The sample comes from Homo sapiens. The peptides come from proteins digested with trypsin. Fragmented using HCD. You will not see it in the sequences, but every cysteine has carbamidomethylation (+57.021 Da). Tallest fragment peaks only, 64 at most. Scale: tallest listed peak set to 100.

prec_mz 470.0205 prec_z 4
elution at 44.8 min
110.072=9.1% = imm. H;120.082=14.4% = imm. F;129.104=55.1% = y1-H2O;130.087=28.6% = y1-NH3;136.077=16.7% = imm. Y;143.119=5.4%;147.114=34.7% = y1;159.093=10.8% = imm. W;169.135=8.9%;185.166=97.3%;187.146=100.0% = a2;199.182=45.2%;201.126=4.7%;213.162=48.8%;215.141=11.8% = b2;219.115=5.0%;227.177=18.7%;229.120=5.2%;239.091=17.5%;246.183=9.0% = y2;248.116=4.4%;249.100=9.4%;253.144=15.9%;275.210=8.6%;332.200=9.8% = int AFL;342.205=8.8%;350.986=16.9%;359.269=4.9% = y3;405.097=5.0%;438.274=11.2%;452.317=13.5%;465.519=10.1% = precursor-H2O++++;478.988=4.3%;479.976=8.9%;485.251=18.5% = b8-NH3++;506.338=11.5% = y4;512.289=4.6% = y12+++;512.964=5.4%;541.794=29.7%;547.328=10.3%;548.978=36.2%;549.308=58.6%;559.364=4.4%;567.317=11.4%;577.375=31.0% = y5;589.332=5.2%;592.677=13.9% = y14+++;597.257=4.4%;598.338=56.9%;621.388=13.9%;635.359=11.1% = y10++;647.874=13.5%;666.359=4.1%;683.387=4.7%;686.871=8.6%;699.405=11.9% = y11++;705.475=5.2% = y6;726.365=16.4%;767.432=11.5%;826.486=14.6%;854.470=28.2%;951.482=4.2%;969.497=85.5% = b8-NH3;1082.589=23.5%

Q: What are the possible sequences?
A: TIQHKYTNWKAFLVK 99%